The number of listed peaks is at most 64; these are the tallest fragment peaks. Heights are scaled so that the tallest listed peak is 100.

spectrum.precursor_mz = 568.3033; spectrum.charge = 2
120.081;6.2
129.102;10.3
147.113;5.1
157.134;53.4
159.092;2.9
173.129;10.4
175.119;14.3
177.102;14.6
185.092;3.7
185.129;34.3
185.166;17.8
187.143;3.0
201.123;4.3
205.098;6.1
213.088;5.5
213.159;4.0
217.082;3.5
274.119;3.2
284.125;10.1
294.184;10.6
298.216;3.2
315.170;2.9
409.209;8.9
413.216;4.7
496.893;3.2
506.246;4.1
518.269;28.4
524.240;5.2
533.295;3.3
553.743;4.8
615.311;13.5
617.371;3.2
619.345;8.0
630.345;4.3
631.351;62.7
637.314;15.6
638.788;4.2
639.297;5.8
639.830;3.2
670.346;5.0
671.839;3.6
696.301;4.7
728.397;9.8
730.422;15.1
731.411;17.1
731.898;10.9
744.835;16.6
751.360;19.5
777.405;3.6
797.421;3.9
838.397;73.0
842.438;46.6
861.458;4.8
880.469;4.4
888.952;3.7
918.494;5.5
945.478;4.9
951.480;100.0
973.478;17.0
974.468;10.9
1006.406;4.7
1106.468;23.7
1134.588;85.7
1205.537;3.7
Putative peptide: AILSNIN(deam)DFK
Estimated probability: 99%
Mods: deamidation on N7; Chemical formula: C51H82N12O17; Theoretical neutral mass: 1134.5921 Da; Share of listed intensity explained: 45%; Backbone bonds with an ion: 8 of 9; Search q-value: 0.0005; Stretches of unproven order: A1-I2
Peaks accounted for: 147.113 = y1 +K; 294.184 = y2 +F; 409.209 = y3 +D; 524.240 = y4 +N(deam); 637.314 = y5 +I; 751.360 = y6 +N; 838.397 = y7 +S; 951.480 = y8 +L; 185.129 = b2 +AI; 298.216 = b3 +L; 842.438 = b8; 129.102 = y1-H2O; 157.134 = a2; 173.129 = int(LS-CO); 201.123 = int(LS); 315.170 = int(LSN); 120.081 = imm(F)

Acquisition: Species in the dataset: Spodoptera frugiperda and Trichoplusia ni. Sample details: strain: High Five; material: cells; extract: tryptic peptides, high pH reversed-phase prefractionated; method: MaxQuant Andromeda peak list, HCD FTMS. Cleaved with trypsin. Peaks come from MaxQuant's processed lists, in which most multiply charged fragments are given as 1+.